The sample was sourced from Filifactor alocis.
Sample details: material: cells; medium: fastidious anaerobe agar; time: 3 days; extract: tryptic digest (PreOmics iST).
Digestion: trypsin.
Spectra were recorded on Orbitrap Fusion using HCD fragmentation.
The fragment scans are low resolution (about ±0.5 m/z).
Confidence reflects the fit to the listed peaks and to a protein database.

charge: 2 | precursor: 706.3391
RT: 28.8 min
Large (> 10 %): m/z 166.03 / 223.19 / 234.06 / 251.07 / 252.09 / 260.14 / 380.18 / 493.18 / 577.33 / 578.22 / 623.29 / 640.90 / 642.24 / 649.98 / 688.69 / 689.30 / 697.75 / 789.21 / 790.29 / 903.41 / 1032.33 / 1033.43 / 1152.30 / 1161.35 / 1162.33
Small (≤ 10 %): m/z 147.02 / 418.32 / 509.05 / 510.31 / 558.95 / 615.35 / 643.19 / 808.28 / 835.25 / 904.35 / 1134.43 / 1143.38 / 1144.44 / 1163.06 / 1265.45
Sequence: LHEENPDSTELK
Probability correct: 0.99
Other contenders: none close
PTMs: none
Molecular formula: C59H94N16O24
Theoretical neutral mass: 1410.6627 Da
Matched intensity: 72%
Cleavages seen: 8 of 11
Precursor neutral mass: 1410.664 Da
Order taken from the database: P6-D7, S8-E10
What each peak is: 147.02 (y1), 260.14 (y2), 577.33 (y5), 789.21 (y7), 903.41 (y8), 1032.33 (y9), 1161.35 (y10), 649.98 (y11^2), 251.07 (b2), 380.18 (b3), 509.05 (b4), 623.29 (b5), 835.25 (b7), 418.32 (b7^2), 1152.30 (b10), 1265.45 (b11), 1143.38 (y10-18), 640.90 (y11-18^2), 234.06 (b2-17), 1134.43 (b10-18), 223.19 (a2), 790.29 (y7+i), 1162.33 (y10+i)